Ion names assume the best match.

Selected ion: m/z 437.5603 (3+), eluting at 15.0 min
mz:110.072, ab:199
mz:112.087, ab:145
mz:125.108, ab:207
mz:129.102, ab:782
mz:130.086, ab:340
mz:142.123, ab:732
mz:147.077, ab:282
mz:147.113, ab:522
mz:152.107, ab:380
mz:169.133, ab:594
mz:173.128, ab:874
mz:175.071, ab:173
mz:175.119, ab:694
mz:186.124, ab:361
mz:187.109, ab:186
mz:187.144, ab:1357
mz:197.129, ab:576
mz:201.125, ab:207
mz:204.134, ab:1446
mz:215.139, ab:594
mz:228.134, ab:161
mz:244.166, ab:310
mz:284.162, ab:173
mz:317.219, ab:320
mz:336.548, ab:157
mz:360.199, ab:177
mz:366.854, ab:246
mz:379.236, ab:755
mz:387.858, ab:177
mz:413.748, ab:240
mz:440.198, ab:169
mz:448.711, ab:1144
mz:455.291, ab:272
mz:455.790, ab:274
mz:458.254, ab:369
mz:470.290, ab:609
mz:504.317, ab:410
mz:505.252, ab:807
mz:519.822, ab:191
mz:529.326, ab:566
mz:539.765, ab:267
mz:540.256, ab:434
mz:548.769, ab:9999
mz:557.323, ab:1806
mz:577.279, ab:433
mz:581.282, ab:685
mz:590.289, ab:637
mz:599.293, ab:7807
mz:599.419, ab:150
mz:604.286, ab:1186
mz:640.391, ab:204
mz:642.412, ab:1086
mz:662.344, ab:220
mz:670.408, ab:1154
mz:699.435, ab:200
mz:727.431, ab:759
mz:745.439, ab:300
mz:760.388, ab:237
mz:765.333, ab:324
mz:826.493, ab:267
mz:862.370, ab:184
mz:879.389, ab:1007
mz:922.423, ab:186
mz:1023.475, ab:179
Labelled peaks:
- y1+ +R, 175.119
- y3+ +GQ, 360.199
- y7++, 448.711
- y8++ +I, 505.252
- y9++ +S, 548.769
- y10++ +T, 599.293
- b2+ +LT, 215.139
- y7-NH3+, 879.389
- y7-NH3++, 440.198
- y9-H2O++, 539.765
- y9-NH3++, 540.256
- y10-H2O++, 590.289
- b2-H2O+, 197.129
- b3-H2O+, 284.162
- a2+, 187.144
- int(SI-CO), 173.128
- int(SI), 201.125
- int(IN), 228.134
- immonium R-NH3, 112.087
Best hit: LTSINCYRGQR
Posterior probability: 0.99
Mass error: +2.3 ppm | Intensity explained: 57% | Cleavages seen: 6 of 10 | Protein: Small ribosomal subunit protein uS13 (rpsM, B2UNG5) | Species: Akkermansia muciniphila

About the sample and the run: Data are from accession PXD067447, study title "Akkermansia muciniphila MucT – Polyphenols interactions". organism=Akkermansia muciniphila ATCC BAA-835. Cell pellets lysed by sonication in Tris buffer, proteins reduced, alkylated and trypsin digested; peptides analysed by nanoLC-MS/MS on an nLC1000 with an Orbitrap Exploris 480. Sample details: strain: MucT (ATCC BAA-835); material: cells; medium: basal medium; treatment: vehicle control; time: 21 h. Proteins were subjected to digestion with trypsin. The fragmentation method was HCD, and the measurements were made on Orbitrap Exploris 480.